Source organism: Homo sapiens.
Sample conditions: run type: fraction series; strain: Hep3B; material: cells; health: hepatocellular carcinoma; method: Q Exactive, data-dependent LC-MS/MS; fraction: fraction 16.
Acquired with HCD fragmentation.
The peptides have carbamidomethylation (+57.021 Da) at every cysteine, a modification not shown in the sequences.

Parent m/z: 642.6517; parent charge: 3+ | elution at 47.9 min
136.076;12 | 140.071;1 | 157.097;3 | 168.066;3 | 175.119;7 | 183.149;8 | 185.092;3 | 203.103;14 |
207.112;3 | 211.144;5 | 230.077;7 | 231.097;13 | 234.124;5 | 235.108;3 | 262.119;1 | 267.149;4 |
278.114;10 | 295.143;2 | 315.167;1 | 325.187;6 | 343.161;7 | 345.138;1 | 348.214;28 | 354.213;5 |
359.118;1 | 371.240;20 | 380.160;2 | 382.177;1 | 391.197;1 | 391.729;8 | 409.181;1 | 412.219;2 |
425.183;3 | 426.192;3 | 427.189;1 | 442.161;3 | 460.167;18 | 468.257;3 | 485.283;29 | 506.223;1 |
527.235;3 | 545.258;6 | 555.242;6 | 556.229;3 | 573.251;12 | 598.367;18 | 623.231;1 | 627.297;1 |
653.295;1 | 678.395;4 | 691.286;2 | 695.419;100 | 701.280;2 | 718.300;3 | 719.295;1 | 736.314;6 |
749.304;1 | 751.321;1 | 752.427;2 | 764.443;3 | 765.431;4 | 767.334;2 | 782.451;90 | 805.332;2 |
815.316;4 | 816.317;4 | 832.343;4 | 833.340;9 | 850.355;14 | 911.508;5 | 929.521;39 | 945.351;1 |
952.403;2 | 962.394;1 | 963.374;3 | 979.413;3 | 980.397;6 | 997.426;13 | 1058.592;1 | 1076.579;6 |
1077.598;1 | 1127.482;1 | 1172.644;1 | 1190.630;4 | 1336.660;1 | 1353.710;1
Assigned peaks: y1+ +R 175.119; y3+ +PV 371.240; y4+ +N 485.283; y5+ +L 598.367; y6+ +P 695.419; y6++ 348.214; y7+ +S 782.451; y7++ 391.729; y8+ +F 929.521; y9+ +F 1076.579; y10+ +N 1190.630; b2+ +TE 231.097; b3+ +N 345.138; b4+ +D 460.167; b5+ +I 573.251; b6+ +Y 736.314; b7+ +N 850.355; b8+ +F 997.426; y3-NH3+ 354.213; y4-NH3+ 468.257; y6-NH3+ 678.395; y7-H2O+ 764.443; y7-NH3+ 765.431; y8-H2O+ 911.508; y11-NH3+ 1336.660; b4-H2O+ 442.161; b5-H2O+ 555.242; b5-NH3+ 556.229; b6-H2O+ 718.300; b6-NH3+ 719.295; b7-H2O+ 832.343; b8-H2O+ 979.413; b8-NH3+ 980.397; a2+ 203.103; a5+ 545.258; int. SP-CO 157.097; int. PL-CO 183.149; int. SP 185.092; int. FS-CO 207.112; int. PL 211.144; int. ND 230.077; int. NF-CO 234.124; int. FS 235.108; int. NF 262.119; int. FF-CO 267.149; int. YN 278.114; int. FF 295.143; int. PLN 325.187; int. NDI 343.161; int. END 359.118; int. FFS 382.177; int. IYN 391.197; int. SPLN 412.219; int. YNF 425.183; int. NDIY 506.223; immonium Y 136.076
Ranking: {"TENDIYNFFSPLNPVR": 0.99}
PTMs: none; Formula: C88H128N22O27; Intensity explained: 91%; Stretches of unproven order: T1-E2, P14-V15